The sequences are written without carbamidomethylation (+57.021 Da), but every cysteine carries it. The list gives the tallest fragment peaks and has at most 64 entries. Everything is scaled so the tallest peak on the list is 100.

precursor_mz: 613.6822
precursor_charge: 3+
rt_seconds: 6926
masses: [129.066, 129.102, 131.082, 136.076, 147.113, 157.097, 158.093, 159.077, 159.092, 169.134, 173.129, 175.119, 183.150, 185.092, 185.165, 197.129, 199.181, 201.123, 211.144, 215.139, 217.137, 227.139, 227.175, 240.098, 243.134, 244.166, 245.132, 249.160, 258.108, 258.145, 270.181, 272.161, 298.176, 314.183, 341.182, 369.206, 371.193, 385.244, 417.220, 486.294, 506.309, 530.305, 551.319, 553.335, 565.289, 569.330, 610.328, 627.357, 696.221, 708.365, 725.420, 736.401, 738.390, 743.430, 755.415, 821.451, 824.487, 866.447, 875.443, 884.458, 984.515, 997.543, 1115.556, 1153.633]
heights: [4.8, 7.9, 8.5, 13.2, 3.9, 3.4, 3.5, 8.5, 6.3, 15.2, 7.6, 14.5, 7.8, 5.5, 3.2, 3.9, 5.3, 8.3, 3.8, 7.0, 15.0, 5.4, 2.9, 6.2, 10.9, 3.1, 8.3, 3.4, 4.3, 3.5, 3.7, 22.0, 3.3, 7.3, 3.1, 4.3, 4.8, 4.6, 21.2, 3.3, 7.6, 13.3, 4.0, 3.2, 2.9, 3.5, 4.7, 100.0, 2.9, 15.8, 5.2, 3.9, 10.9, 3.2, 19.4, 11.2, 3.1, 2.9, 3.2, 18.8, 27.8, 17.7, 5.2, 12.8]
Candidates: {"SAILTTVGVLEQPLGNAR": 0.99}
Modified residues: none; Intensity explained: 69%; Species: Dicentrarchus labrax; Measured neutral mass: 1838.025 Da
Annotation: VG-CO internal = 129.102, a2+ = 131.082, VG internal = 157.097, y1-NH3+ = 158.093, b2+ = 159.077, TV-CO internal = 173.129, y1+ = 175.119, PL-CO internal = 183.150, LT-H2O internal = 197.129, IL-CO internal = 199.181, TV internal = 201.123, PL internal = 211.144, LT internal = 215.139, IL internal = 227.175, EQ-H2O internal = 240.098, LE internal = 243.134, a3+ = 244.166, EQ internal = 258.108, TVG internal = 258.145, GVL internal = 270.181, b3+ = 272.161, y6++ = 314.183, LEQ internal = 371.193, b4+ = 385.244, y4+ = 417.220, b5+ = 486.294, y5+ = 530.305, b6-H2O+ = 569.330, y6-NH3+ = 610.328, y6+ = 627.357, b8-H2O+ = 725.420, y7-NH3+ = 738.390, b8+ = 743.430, y7+ = 755.415, b9-H2O+ = 824.487, y8-H2O+ = 866.447, y8+ = 884.458, y9+ = 997.543, y11+ = 1153.633

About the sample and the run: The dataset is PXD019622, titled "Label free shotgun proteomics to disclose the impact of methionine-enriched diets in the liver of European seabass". The sample analysed here came from Dicentrarchus labrax. Conditions of this sample: material: liver; time: 85 days of feeding. Digestion was done with trypsin. The instrument in this experiment was Q Exactive.